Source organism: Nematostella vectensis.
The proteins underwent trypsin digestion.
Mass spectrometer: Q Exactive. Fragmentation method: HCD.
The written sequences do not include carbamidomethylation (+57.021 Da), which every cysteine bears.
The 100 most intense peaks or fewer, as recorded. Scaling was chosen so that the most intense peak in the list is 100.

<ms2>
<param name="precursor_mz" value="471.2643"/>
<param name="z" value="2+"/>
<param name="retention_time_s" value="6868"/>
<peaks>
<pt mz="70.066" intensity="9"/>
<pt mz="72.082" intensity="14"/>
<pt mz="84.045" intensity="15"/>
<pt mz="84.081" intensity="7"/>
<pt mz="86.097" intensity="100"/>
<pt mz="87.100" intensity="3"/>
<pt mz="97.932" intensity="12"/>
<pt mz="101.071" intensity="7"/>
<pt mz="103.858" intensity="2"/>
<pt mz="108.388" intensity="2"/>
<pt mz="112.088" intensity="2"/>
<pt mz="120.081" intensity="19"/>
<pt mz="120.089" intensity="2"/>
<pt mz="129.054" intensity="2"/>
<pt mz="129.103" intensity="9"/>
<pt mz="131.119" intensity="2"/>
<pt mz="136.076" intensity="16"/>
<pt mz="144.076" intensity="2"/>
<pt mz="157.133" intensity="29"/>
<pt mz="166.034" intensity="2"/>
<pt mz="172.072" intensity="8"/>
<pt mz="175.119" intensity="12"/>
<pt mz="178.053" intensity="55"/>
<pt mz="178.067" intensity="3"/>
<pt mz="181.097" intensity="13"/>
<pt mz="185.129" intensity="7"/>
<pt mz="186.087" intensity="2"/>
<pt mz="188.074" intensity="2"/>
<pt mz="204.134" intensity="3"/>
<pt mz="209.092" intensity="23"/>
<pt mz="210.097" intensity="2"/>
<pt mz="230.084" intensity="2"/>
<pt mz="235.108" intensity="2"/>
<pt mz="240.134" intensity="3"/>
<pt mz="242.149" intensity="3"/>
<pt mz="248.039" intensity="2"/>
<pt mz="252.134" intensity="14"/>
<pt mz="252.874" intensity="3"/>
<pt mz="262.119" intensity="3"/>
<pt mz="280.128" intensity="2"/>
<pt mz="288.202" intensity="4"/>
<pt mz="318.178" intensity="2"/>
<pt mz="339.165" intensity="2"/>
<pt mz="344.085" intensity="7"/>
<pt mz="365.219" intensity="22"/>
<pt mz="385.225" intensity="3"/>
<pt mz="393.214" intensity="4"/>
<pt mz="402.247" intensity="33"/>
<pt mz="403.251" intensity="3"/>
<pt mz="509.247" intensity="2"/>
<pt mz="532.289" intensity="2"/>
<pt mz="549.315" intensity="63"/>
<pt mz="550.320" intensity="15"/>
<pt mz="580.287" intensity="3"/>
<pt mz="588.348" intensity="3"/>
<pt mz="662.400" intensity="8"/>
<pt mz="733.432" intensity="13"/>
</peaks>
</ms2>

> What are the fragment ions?
70.066	imm(P)
84.045	a1
86.097	imm(L/I)
87.100	imm(L/I) 13C
101.071	imm(Q)
112.088	imm(R-NH3)
120.081	imm(F)
157.133	int AL-CO
175.119	y1
181.097	a2
185.129	int AL
209.092	b2
210.097	b2 13C
252.134	a3
262.119	b3-H2O
280.128	b3
288.202	y2
365.219	a4
385.225	y3-NH3
393.214	b4
402.247	y3
403.251	y3 13C
532.289	y4-NH3
549.315	y4
550.320	y4 13C
662.400	y5
733.432	y6

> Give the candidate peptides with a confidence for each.
1) (pyro)-QPALFNLR | 0.99

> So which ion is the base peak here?
The ion imm(L/I) accounts for m/z 86.097: the immonium ion of leucine or isoleucine.

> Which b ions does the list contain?
b2, b3 and b4.